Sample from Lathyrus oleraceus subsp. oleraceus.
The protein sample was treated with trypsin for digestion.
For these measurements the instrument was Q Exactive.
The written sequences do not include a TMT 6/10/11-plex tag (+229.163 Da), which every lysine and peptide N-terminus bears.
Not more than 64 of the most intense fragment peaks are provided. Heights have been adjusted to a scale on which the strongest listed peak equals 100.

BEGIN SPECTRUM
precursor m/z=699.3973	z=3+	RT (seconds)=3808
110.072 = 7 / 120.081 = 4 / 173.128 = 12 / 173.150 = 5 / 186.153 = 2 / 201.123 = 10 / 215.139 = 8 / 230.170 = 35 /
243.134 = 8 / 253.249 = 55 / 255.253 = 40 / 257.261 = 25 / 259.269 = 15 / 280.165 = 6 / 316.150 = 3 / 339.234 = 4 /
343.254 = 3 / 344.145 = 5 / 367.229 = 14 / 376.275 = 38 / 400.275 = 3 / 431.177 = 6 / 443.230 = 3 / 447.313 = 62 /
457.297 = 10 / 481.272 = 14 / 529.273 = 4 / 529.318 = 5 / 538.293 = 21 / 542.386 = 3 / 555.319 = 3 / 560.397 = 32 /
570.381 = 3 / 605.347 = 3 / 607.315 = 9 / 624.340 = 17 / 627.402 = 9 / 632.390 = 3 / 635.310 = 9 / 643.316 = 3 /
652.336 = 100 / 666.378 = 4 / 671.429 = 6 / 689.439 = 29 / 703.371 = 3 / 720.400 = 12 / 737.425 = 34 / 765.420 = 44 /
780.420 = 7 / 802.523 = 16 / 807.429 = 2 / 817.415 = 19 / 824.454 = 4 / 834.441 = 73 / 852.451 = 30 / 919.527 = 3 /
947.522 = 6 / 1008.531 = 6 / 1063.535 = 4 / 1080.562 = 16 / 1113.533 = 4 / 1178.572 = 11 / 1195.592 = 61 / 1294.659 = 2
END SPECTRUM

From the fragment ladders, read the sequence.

The precursor appears at m/z 699.3973 with charge 3+; its neutral mass is 2095.170 Da.

For the y series, read from the C-terminus and start from water plus a proton (19.018):
y1 376.275: +357.257 = K(+229.16)
y2 447.313: +71.038 = A
y3 560.397: +113.084 = L/I
y4 689.439: +129.042 = E
y5 802.523: +113.084 = L/I
MH+ exceeds the last y ion by 1293.65, corresponding to a gap that this step does not resolve

b series, N-terminal end first, starting from the mass of a proton (1.007):
b1 367.229: +366.222 = H with the terminal +229.16
b2 481.272: +114.043 = N
b3 538.293: +57.021 = G
b4 652.336: +114.043 = N
b5 765.420: +113.084 = L/I
b6 852.451: +87.031 = S
b8 1080.562: +228.111 = possibly D + L/I, or E + V, or M + P
b9 1195.592: +115.030 = D
b10 1294.659: +99.067 = V

These singly charged ions give only part of the sequence: HNGNLS[228.111 Da]DVLELAK. L = Leu or Ile.

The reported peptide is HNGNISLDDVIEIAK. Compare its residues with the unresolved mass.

LD accounts for the 228.111 gap (calc. 228.111).
Total: 2095.168 Da calculated, 2095.170 Da from the precursor.

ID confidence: 0.99
Fragment ions:
b4: 652.336
b6-H2O: 834.441
y2: 447.313
b9: 1195.592
b5: 765.420
y1: 376.275
whole tag: 230.170
a5: 737.425
y3: 560.397
b6: 852.451
y4: 689.439
b3: 538.293
a4: 624.340
y5: 802.523
b8: 1080.562
b1: 367.229
b2: 481.272
int IS-CO: 173.128
b9-NH3: 1178.572
int IS: 201.123
b4-NH3: 635.310
int IE: 243.134
int IE-CO: 215.139
Imm-H: 110.072
b7-H2O: 947.522
y4-H2O: 671.429
int SLDD: 431.177
int LDD: 344.145
a6: 824.454
a1: 339.234
y10++: 666.378
b8-NH3: 1063.535
y3-H2O: 542.386
int SLD: 316.150
b10: 1294.659